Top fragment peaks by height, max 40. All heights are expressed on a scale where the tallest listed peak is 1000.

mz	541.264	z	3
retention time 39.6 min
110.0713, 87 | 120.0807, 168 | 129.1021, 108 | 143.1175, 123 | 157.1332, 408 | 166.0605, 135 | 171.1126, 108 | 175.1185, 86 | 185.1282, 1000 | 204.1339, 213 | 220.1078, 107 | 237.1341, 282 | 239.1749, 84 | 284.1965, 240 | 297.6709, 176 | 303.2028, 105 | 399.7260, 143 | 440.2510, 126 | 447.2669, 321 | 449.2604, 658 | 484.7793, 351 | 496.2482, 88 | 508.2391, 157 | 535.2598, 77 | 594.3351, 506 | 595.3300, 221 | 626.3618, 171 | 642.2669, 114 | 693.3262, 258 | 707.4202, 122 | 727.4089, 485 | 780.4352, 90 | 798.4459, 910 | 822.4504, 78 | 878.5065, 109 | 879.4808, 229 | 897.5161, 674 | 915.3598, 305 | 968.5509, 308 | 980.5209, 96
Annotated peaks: 175.1185: y1 +R; 447.2669: y4 +GSK; 594.3351: y5 +F; 297.6709: y5++; 707.4202: y6 +I; 822.4504: y7 +D; 980.5209: y9 +TG; 693.3262: y13++; 508.2391: y14+++ +H; 237.1341: b2 +VH; 642.2669: b6; 915.3598: b9 +TGD; 535.2598: precursor-H2O+++; 110.0713: immonium H; 120.0807: immonium F
Hits: {"VHSSC[Carbamidomethyl]ATGDIFGSKR": "99%"}
Modifications: carbamidomethylation on C5 | Theoretical neutral mass: 1620.7678 Da | Cleavages seen: 8 of 14
Apparently also in the isolation window: IAVATSHVVGK (2+), giving 185.1282: b2; 204.1339: y2; 284.1965: b3; 303.2028: y3; 626.3618: y6; 727.4089: y7; 798.4459: y8; 878.5065: b9; 897.5161: y9; 968.5509: y10

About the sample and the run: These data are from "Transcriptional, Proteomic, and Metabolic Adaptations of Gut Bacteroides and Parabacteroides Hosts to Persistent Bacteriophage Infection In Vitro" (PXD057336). The protein sample was treated with trypsin for digestion. Acquired on Orbitrap Exploris 480 with HCD.